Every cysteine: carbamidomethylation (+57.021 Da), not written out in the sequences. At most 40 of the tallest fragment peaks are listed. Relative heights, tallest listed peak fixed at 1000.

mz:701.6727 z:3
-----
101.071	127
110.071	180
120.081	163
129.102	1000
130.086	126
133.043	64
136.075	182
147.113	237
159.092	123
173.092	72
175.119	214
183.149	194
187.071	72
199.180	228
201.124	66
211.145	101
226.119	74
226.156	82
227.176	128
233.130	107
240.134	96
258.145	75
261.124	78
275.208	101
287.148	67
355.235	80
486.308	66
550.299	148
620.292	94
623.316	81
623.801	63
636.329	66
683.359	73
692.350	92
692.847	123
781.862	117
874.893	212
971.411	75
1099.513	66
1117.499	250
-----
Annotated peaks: y1 +K (147.113), y2 +K (275.208), y10 (1117.499), y15^2 (874.893), b2 +LL (227.176), b3 +Q (355.235), y1-H2O (129.102), y1-NH3 (130.086), a2 (199.180), imm Q (101.071), imm W (159.092)
Peptide: LLQWMGEKPGEEGEEDKK
ID confidence: 0.90
Close rivals: none
PTMs: none
Elemental formula: C91H143N23O32S
Calculated mass: 2101.9990 Da
Measured neutral mass: 2101.996 Da
Order not fixed by the main ion series: W4-K8, P9-D16

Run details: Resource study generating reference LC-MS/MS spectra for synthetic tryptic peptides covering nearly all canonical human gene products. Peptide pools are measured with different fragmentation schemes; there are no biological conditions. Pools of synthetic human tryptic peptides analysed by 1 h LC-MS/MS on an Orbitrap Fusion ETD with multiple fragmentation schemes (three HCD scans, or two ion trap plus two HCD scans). Sample conditions: run type: standard. The technique used to fragment the peptides was HCD. The peptides are synthetic standards.